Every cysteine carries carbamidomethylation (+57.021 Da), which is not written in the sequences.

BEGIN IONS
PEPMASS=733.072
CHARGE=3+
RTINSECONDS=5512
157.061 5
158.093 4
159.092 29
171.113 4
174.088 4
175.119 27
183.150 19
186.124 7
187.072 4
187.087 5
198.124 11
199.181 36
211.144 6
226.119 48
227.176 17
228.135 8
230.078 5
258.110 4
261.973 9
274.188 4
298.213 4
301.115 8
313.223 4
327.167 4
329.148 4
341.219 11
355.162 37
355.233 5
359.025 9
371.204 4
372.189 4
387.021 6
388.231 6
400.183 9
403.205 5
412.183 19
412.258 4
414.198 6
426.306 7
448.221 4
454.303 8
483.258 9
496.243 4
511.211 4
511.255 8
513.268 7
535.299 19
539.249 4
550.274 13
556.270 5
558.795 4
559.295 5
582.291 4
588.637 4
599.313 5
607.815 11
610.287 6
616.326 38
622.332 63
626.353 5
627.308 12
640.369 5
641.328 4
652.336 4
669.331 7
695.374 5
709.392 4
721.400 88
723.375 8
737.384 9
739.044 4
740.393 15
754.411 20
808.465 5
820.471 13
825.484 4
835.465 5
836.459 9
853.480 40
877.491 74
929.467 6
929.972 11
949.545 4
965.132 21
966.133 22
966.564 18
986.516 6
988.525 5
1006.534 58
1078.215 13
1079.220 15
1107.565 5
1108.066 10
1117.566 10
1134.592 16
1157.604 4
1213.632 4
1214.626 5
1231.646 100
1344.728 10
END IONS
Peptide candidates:
#1 LIAGVADNVLPQEGVVSFNVR (near certain, 99%)
Formula: C98H161N27O30 | Calculated mass: 2196.1903 Da | Matched intensity: 74% | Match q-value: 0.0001 | Residues whose order the peaks leave open: A6-D7
Matched peaks: 1231.646 -> y11, 721.400 -> y6, 877.491 -> y8, 622.332 -> y5, 1006.534 -> y9, 226.119 -> internal PQ, 853.480 -> b9, 616.326 -> y11 2+, 355.162 -> internal PQE, 199.181 -> a2, 175.119 -> y1, 754.411 -> b8, 183.150 -> internal LP-CO, 412.183 -> internal PQEG, 535.299 -> y4, 966.564 -> b10, 227.176 -> b2, 1134.592 -> y10, 820.471 -> y7, 198.124 -> internal PQ-CO, 607.815 -> y11-NH3 2+, 341.219 -> internal IAGV, 1344.728 -> y12, 1117.566 -> y10-NH3, 737.384 -> b8-NH3, 836.459 -> b9-NH3, 400.183 -> internal VADN, 511.255 -> internal PQEGV, 228.135 -> internal AGV, 454.303 -> b5, 301.115 -> internal ADN, 426.306 -> a5, 414.198 -> internal QEGV, 388.231 -> y3, 211.144 -> internal LP, 695.374 -> y20 3+, 988.525 -> y9-H2O, 1214.626 -> y11-NH3, 355.233 -> b4, 230.078 -> internal DN, 559.295 -> y10-H2O 2+ M+1, 640.369 -> b7, 835.465 -> b9-H2O, 371.204 -> y3-NH3, 558.795 -> y10-H2O 2+, 825.484 -> a9, 1213.632 -> y11-H2O, 171.113 -> internal VA, 158.093 -> y1-NH3, 298.213 -> b3, 949.545 -> b10-NH3, 329.148 -> internal DNV, 187.072 -> internal AD, 258.110 -> internal QE, 448.221 -> internal VSFN, 274.188 -> y2

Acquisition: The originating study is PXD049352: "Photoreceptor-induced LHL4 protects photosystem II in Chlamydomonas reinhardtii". Organism: Chlamydomonas reinhardtii. Proteins were proteolysed with trypsin. The instrument in this experiment was Orbitrap Exploris 480.